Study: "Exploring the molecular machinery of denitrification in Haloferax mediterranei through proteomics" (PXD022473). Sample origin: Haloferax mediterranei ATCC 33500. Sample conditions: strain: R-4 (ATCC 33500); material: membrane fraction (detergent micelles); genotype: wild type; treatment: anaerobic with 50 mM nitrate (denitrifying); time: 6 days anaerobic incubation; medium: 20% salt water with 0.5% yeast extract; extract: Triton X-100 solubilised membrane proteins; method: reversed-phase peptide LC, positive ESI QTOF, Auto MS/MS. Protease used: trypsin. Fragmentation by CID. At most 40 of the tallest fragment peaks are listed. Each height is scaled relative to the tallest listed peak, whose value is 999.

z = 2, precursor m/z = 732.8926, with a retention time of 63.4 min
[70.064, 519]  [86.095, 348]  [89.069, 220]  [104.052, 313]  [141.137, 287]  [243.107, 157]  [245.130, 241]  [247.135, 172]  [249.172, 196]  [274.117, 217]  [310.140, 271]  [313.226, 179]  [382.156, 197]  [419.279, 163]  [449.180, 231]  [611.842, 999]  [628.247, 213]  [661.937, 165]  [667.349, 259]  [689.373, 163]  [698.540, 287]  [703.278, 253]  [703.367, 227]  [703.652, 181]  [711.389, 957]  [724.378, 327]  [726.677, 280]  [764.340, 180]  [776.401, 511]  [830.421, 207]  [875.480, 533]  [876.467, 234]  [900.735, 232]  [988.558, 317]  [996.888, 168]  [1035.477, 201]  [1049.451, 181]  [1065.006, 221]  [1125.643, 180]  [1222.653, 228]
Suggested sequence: [Carbamyl]-AQPHIVALC[Carbamidomethyl]GSLR - speculative, 30%; or another sequence or form - fair, 70%
Assigned peaks:
[70.064, 519](imm P)  [86.095, 348](imm L/I)  [89.069, 220](none)  [104.052, 313](none)  [141.137, 287](none)  [243.107, 157](b2)  [245.130, 241](none)  [247.135, 172](none)  [249.172, 196](none)  [274.117, 217](none)  [310.140, 271](none)  [313.226, 179](none)  [382.156, 197](none)  [419.279, 163](none)  [449.180, 231](none)  [611.842, 999](y11++)  [628.247, 213](none)  [661.937, 165](none)  [667.349, 259](y12-NH3++)  [689.373, 163](b6)  [698.540, 287](none)  [703.278, 253](none)  [703.367, 227](none)  [703.652, 181](none)  [711.389, 957](none)  [724.378, 327](precursor-NH3++)  [726.677, 280](none)  [764.340, 180](none)  [776.401, 511](y7)  [830.421, 207](none)  [875.480, 533](y8)  [876.467, 234](none)  [900.735, 232](none)  [988.558, 317](y9)  [996.888, 168](none)  [1035.477, 201](none)  [1049.451, 181](none)  [1065.006, 221](none)  [1125.643, 180](none)  [1222.653, 228](y11)